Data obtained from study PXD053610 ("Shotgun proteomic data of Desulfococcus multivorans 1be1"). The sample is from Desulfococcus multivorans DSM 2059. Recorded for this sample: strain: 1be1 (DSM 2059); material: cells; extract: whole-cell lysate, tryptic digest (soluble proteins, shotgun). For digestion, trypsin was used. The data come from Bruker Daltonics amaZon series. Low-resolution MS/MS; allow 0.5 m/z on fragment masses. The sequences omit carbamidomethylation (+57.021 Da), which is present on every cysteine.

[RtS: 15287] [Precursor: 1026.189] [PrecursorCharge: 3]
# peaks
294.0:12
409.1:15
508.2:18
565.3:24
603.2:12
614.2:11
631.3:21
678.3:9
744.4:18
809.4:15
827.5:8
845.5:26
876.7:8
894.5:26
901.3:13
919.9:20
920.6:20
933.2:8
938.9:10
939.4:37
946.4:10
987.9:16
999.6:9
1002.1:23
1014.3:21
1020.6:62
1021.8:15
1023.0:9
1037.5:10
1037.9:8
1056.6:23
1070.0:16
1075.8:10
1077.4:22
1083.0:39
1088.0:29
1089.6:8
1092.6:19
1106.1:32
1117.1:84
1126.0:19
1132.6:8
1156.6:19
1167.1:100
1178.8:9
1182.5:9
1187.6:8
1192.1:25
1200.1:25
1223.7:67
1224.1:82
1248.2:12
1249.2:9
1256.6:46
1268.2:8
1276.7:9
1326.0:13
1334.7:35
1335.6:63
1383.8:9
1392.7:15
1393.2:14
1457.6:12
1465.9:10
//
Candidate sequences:
1. DFGPTILTGTPSYVLHLAEVASELGVDFK - 99%
Matched intensity: 47%; Backbone bonds with an ion: 14 of 28; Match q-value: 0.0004; Source protein: Phenylacetate-coenzyme A ligase (dsmv_0919, S7VJZ9); Organism: Desulfococcus multivorans
Peaks accounted for: y22 2+ = 1167.1 | y23 2+ = 1224.1 | p-H2O 3+ = 1020.6 | b24 2+ = 1256.6 | b21-H2O 2+ = 1083.0 | b26 2+ = 1334.7 | y20 2+ = 1088.0 | b8 = 845.5 | y8 = 894.5 | b23 2+ = 1200.1 | y5 = 565.3 | b20 2+ = 1056.6 | b6 = 631.3 | y4 = 508.2 | b7 = 744.4 | y3 = 409.1 | b27 2+ = 1392.7 | b26-H2O 2+ = 1326.0 | y2 = 294.0 | b28 2+ = 1465.9 | y19 2+ = 1037.5 | y6 = 678.3 | b8-H2O = 827.5 | b12 = 1187.6